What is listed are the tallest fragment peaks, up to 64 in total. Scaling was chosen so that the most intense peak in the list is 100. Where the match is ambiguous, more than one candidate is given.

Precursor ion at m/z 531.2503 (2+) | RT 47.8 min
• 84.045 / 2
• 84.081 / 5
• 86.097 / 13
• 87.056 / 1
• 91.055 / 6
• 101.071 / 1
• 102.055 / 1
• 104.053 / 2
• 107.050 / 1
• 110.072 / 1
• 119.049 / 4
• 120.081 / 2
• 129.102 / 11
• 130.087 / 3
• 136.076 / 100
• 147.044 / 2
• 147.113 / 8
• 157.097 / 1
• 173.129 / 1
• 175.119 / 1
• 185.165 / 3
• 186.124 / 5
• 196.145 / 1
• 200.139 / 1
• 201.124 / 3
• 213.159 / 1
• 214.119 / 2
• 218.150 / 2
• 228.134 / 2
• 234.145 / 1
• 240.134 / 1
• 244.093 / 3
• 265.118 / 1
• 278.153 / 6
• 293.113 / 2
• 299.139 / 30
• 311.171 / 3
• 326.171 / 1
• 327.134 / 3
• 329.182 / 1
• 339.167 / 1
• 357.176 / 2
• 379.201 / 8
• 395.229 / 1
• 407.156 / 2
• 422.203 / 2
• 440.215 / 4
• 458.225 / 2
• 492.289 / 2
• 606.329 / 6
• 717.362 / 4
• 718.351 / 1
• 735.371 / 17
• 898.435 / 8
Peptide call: YYENLTMK
Estimated confidence: confident
Mods: none
Elemental formula: C48H72N10O15S
Theoretical neutral mass: 1060.4899 Da
Share of listed intensity explained: 84%
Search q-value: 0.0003
From protein: Uncharacterized protein (PBR_1497, D8DTR3)
Protein's organism: Segatella baroniae
Measured neutral mass: 1060.486 Da
Order not shown by the fragments: none
Fragment ions:
84.045: immonium E-H2O
84.081: immonium K-NH3
86.097: immonium L/I
87.056: immonium N
102.055: immonium E
104.053: immonium M
129.102: y1-H2O
130.087: y1-NH3
136.076: immonium Y
147.113: y1
200.139: internal NL-CO
228.134: internal NL
244.093: internal EN
265.118: internal YE-CO
278.153: y2
293.113: internal YE
299.139: a2
311.171: internal NLT-H2O
327.134: b2
329.182: internal NLT
339.167: internal ENL-H2O
357.176: internal ENL
379.201: y3
407.156: internal YEN
458.225: internal ENLT
492.289: y4
606.329: y5
717.362: y6-H2O
718.351: y6-NH3
735.371: y6
898.435: y7

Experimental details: The origin of the sample is Segatella baroniae B14. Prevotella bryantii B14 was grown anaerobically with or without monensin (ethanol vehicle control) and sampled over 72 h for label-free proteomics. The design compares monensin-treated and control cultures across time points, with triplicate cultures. The sample: strain: B14; material: cells; medium: M2-B. Proteins were proteolysed with trypsin. Note that the data were acquired on Q Exactive HF with HCD fragmentation.